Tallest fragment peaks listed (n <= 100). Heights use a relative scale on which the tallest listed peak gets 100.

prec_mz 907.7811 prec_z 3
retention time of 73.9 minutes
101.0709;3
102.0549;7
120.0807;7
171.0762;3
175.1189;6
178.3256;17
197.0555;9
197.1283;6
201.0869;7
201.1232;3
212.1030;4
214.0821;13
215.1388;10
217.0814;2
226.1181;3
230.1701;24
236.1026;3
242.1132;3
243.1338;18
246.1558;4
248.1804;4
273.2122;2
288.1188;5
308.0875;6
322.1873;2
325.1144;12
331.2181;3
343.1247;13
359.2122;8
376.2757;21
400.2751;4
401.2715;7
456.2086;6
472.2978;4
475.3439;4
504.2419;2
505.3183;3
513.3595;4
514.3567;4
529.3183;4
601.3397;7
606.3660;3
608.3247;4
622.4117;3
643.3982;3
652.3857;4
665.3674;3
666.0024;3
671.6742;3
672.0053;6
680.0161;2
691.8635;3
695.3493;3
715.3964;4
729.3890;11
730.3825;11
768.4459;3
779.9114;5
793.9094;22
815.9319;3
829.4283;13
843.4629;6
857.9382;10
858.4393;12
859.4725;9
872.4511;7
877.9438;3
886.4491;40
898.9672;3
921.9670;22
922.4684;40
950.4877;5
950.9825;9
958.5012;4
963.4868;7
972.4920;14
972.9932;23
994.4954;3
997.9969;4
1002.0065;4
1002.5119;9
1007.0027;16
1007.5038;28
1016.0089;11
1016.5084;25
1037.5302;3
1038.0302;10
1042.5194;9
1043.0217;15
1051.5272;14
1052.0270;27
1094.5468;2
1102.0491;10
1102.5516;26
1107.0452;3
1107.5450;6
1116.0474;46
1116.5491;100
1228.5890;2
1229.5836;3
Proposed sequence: (tmt)-ELEEISERLEEAGGATSAQVEMN [99%]
Calculated monoisotopic mass: 2720.3014 Da; Intensity explained: 46%; Cleavages seen: 15 of 22; Protein: Myosin-8 (Myh8, P13542); Location: 1145-1167; Protein's organism: Mus musculus; Specificity: one end was not made by the enzyme
Peak annotations:
m/z 359.2122: b1 +(tmt)-E
m/z 472.2978: b2 +L
m/z 601.3397: b3 +E
m/z 730.3825: b4 +E
m/z 843.4629: b5 +I
m/z 608.3247: b8^2 +SER
m/z 729.3890: b10^2 +LE
m/z 793.9094: b11^2 +E
m/z 829.4283: b12^2 +A
m/z 857.9382: b13^2 +G
m/z 886.4491: b14^2 +G
m/z 921.9670: b15^2 +A
m/z 972.4920: b16^2 +T
m/z 1016.0089: b17^2 +S
m/z 1051.5272: b18^2 +A
m/z 877.9438: b14-17^2
m/z 963.4868: b16-18^2
m/z 1007.0027: b17-18^2
m/z 1007.5038: b17-17^2
m/z 1042.5194: b18-18^2
m/z 1043.0217: b18-17^2
m/z 1107.0452: b19-17^2
m/z 331.2181: a1
m/z 101.0709: imm(Q)
m/z 102.0549: imm(E)
m/z 230.1701: cleaved tag
m/z 858.4393: b13^2+i
m/z 922.4684: b15^2+i
m/z 972.9932: b16^2+i
m/z 1016.5084: b17^2+i
m/z 1052.0270: b18^2+i
m/z 1107.5450: b19-17^2+i

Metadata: The sample was taken from Mus musculus. Recorded for this sample: strain: C57BL/6J; material: quadriceps muscle; extract: TiO2 phosphopeptide enrichment (acetyl-lysine flow-through); sex: male; mixed groups: young, aged, aged + Corylin, pooled reference. Proteins were subjected to digestion with trypsin. Instrument: Orbitrap Fusion Lumos.